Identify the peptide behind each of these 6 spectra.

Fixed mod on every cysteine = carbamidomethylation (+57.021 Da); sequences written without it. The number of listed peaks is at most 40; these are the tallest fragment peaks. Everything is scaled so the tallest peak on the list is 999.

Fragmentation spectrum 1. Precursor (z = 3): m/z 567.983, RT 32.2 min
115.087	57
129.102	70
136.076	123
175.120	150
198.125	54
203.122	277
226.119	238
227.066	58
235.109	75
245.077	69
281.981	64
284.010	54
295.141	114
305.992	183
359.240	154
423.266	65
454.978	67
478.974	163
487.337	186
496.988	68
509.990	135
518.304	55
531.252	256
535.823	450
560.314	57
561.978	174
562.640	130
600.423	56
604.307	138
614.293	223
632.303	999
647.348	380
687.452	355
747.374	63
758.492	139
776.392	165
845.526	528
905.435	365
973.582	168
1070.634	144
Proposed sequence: RDTSATPQSASIKALR
ID confidence: 0.99
Other contenders: none close
Fragment ions:
- y1, 175.120
- int. PQ-CO, 198.125
- int. PQ, 226.119
- y3, 359.240
- y8²⁺, 423.266
- y4, 487.337
- b5, 531.252
- y10²⁺, 535.823
- precursor-H2O³⁺, 561.978
- y5, 600.423
- a6, 604.307
- b6-H2O, 614.293
- b6, 632.303
- y6, 687.452
- y7, 758.492
- y8, 845.526
- y9, 973.582
- y10, 1070.634

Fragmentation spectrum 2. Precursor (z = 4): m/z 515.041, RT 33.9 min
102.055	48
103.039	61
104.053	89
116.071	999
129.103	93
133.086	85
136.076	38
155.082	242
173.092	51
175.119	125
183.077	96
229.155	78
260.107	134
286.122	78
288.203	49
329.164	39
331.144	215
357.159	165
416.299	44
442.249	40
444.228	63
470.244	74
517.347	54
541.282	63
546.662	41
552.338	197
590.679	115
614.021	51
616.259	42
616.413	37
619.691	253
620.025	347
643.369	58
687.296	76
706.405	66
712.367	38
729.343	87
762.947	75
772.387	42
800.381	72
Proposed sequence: EASDLLERLREEVTKLR
ID confidence: 0.99
Other contenders: none close
Fragment ions:
- a1, 102.055
- a2, 173.092
- y1, 175.119
- b2-H2O, 183.077
- y2, 288.203
- y3, 416.299
- y4, 517.347
- y13³⁺, 552.338
- y14³⁺, 590.679
- y5, 616.413
- y15³⁺, 619.691
- y15³⁺ M+1, 620.025
- y16³⁺, 643.369
- y11-NH3²⁺, 706.405
- b12-H2O²⁺, 712.367
- y12-NH3²⁺, 762.947

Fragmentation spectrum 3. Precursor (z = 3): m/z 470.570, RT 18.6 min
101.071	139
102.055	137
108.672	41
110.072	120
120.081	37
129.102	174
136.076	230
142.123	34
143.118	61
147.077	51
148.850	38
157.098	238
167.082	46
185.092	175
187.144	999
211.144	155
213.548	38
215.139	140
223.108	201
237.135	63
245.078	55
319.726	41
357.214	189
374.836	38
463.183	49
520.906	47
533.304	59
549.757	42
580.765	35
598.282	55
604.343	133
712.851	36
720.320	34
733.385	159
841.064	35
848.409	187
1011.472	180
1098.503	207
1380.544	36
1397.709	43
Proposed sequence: TLPSYDEAERTK
ID confidence: 0.99
Other contenders: none close
Fragment ions:
- imm. E, 102.055
- y1-H2O, 129.102
- imm. Y, 136.076
- int. PS-CO, 157.098
- int. PS-H2O, 167.082
- int. PS, 185.092
- a2, 187.144
- int. LP, 211.144
- b2, 215.139
- int. DE, 245.078
- int. PSYD, 463.183
- y4, 533.304
- y9²⁺, 549.757
- y10²⁺, 598.282
- y5, 604.343
- y6, 733.385
- y7, 848.409
- y8, 1011.472
- y9, 1098.503

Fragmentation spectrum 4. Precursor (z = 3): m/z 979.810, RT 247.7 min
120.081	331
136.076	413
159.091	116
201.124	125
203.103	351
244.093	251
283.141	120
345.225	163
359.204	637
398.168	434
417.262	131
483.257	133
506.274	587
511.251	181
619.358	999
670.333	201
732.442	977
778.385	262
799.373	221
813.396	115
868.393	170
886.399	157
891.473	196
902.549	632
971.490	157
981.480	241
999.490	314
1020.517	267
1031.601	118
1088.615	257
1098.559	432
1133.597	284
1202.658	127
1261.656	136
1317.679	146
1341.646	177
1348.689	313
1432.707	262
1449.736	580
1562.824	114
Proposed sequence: FAHTNVESLVNEYDDNGEGIILFRPS at M+1
ID confidence: 0.90
Other contenders: none close
Fragment ions:
- imm. F, 120.081
- imm. Y, 136.076
- int. SL, 201.124
- y2, 203.103
- int. NE, 244.093
- y3, 359.204
- int. LFR, 417.262
- y4, 506.274
- y5, 619.358
- b6, 670.333
- y6, 732.442
- b7, 799.373
- b8-H2O, 868.393
- b8, 886.399
- y8, 902.549
- a9, 971.490
- b9-H2O, 981.480
- b9, 999.490
- y10, 1088.615
- b10, 1098.559
- y11, 1202.658
- y12, 1317.679
- b12, 1341.646
- y13, 1432.707
Probable co-eluting peptide: PANDITSQLEINFGDLGR [z=2] - b3 283.141, y3 345.225, b4 398.168, b5 511.251, y7 778.385, y8 891.473, y9 1020.517, y10 1133.597, y11 1261.656, y12 1348.689, y13 1449.736, y14 1562.824

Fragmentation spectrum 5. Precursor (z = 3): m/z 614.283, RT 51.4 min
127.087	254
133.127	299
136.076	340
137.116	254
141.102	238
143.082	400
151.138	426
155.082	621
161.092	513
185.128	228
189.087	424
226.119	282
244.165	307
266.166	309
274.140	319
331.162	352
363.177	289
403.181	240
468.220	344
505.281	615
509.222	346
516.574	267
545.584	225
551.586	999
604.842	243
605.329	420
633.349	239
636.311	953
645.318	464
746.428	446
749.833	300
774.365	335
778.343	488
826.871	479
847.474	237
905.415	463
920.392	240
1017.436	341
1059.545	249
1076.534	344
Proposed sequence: STPGSGSGPAHGPDPAHGPAS
ID confidence: 0.90
Other contenders: none close
Fragment ions:
- a2, 161.092
- b2, 189.087
- int. GPA, 226.119
- y3, 274.140
- y4, 331.162
- int. GPAH, 363.177
- y5, 468.220
- y19³⁺, 551.586
- y7, 636.311
- y17²⁺, 749.833
- y18²⁺, 778.343
- y19²⁺, 826.871
- y10, 905.415

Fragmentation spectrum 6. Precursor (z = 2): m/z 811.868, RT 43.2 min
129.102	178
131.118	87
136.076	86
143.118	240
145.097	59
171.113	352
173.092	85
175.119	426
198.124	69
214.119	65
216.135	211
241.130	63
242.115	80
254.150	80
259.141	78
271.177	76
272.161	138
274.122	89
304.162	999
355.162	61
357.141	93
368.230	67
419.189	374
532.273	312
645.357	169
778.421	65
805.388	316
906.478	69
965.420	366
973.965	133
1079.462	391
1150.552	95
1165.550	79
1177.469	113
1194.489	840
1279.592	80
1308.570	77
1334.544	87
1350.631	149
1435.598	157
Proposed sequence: VATR(+0.98)DNCCILDER
ID confidence: 0.99
Other contenders: none close
Fragment ions:
- a2, 143.118
- int. AT-CO, 145.097
- b2, 171.113
- int. AT, 173.092
- y1, 175.119
- int. TR(+0.98)-H2O, 241.130
- b3-H2O, 254.150
- int. TR(+0.98), 259.141
- b3, 272.161
- int. CI, 274.122
- y2, 304.162
- y3, 419.189
- y4, 532.273
- y5, 645.357
- y6, 805.388
- y7, 965.420
- y8, 1079.462
- y9-NH3, 1177.469
- y9, 1194.489
- y10-NH3, 1334.544
- y11-NH3, 1435.598

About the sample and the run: The specimen is from Homo sapiens. Tandem mass spectra were obtained by HCD.